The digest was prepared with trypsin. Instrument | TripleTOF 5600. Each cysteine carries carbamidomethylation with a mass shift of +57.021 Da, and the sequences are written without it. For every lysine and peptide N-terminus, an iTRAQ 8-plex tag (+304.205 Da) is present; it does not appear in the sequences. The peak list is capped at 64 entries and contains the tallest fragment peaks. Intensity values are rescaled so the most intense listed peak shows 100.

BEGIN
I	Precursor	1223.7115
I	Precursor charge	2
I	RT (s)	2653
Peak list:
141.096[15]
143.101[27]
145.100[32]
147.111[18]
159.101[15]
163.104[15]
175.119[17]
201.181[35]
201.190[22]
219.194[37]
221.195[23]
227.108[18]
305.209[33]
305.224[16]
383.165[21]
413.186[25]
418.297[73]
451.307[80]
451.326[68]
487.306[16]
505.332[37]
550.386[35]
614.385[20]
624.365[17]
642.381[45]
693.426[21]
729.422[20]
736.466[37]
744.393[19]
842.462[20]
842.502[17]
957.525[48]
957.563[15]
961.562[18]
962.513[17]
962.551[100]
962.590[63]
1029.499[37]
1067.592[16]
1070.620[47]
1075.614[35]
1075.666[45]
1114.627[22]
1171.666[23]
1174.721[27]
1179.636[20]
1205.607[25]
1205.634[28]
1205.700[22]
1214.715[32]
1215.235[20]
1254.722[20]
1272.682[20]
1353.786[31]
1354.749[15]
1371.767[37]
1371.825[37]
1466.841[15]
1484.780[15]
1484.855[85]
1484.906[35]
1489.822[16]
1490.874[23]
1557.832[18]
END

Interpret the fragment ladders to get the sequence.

A neutral mass of 2445.408 Da follows from the precursor at m/z 1223.7115 with charge 2+.

y series, C-terminal residue first, counted from water plus a proton (19.018):
y1 451.326: +432.308 = K(+304.21)
y2 550.386: +99.060 = V
y3 736.466: +186.080 = W
y5 962.551: +226.085 = a gap that fits E + P (order open)
y7 1174.721: +212.170 = a gap that fits L/I + V (order open)
Last y ion to whole peptide (MH+): 1271.69 = a gap that this step does not resolve

From the N-terminus, the b series, with one proton (1.007) as its origin:
b1 418.297: +417.290 = L/I with the terminal +304.21
b2 505.332: +87.035 = S
b3 642.381: +137.049 = H
b4 729.422: +87.041 = S
b5 842.502: +113.080 = L/I
b6 957.525: +115.023 = D
b7 1070.620: +113.095 = L/I
b8 1171.666: +101.046 = T
b10 1371.767: +200.101 = a gap that fits L/I + S, or T + V (order open)
b11 1484.855: +113.088 = L/I

b 1171.666 plus y 1174.721 differs from the neutral mass plus two protons by 101.04 = T
b 1371.767 plus y 1174.721 differs from the neutral mass plus two protons by 99.07 = V

So far the sequence reads LSHSLDLTTVL<gap 226.085>WVK, with masses in place of the unread parts. L stands for leucine or isoleucine, which have the same mass.

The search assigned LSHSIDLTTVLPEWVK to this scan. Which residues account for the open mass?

PE weighs 226.095, for the gap of 226.085.
Its calculated mass is 2445.409 Da, and the precursor gives 2445.408.

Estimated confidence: 0.99
Annotation: 305.209 intact tag | 413.186 internal PEW | 418.297 b1 | 451.326 y1 | 487.306 b2-H2O | 505.332 b2 | 550.386 y2 | 614.385 a3 | 624.365 b3-H2O | 642.381 b3 | 729.422 b4 | 736.466 y3 | 842.502 b5 | 957.525 b6 | 962.551 y5 | 1070.620 b7 | 1075.666 y6 | 1171.666 b8 | 1174.721 y7 | 1214.715 precursor-H2O++ | 1215.235 precursor-NH3++ | 1254.722 b9-H2O | 1272.682 b9 | 1353.786 b10-H2O | 1371.767 b10 | 1466.841 b11-H2O | 1484.855 b11